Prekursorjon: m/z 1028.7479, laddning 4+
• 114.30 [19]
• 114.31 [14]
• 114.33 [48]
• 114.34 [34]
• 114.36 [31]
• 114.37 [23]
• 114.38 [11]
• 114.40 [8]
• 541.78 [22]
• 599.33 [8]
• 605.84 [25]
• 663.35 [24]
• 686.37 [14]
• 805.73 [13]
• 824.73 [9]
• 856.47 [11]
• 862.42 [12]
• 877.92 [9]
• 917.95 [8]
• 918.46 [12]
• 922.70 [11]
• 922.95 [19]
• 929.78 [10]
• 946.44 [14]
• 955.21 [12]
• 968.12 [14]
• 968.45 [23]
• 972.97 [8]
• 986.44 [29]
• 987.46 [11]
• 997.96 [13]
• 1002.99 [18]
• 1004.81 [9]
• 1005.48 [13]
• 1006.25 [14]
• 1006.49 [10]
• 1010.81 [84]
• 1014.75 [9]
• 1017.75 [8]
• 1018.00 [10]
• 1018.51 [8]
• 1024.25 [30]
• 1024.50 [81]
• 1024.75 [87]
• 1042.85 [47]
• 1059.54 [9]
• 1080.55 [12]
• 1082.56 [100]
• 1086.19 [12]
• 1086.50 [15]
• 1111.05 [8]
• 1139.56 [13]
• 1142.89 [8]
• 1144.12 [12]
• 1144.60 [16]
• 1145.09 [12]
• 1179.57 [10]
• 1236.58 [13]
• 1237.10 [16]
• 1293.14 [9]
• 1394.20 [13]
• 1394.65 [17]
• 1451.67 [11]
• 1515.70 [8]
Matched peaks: 599.33 = y5, 686.37 = y6 +S, 856.47 = y8 +GL, 1082.56 = y10 +PE, 541.78 = y10++, 605.84 = y11++ +K, 663.35 = y12++ +D, 877.92 = y16++, 946.44 = y17++ +H, 1002.99 = y18++ +I, 1059.54 = y19++ +I, 1139.56 = y20++ +C(cam), 805.73 = y21+++ +H, 1236.58 = y22++ +G, 824.73 = y22+++, 1293.14 = y23++ +L, 862.42 = y23+++, 1042.85 = y28+++, 1080.55 = y29+++ +L, 986.44 = b8, 917.95 = b16++, 997.96 = b17++ +C(cam), 1111.05 = b19++ +II, 1179.57 = b20++ +H, 929.78 = b24+++, 1451.67 = b25++ +D, 968.12 = b25+++, 1515.70 = b26++ +K, 1010.81 = b26+++, 1086.19 = b28+++ +PE, 1142.89 = b30+++ +GL, 968.45 = b8-H2O, 1024.25 = precursor-H2O++++, 1024.50 = precursor-NH3++++, 918.46 = b16++ isotope, 1024.75 = precursor-NH3++++ isotope
Ranked matches:
1) (pyro)-QIAEC(cam)C(cam)KLPTTLELGHC(cam)IIHAENDDKPEGLSPNVNR 90%
Elemental formula: C173H279N51O59S3 | Monoisotopic mass: 4110.9561 Da | Mass error: +1.5 ppm | Bond coverage: 16 of 35 | Measured neutral mass: 4110.962 Da

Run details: Digestion was done with trypsin. Instrument: Orbitrap Fusion Lumos; fragmentation: HCD.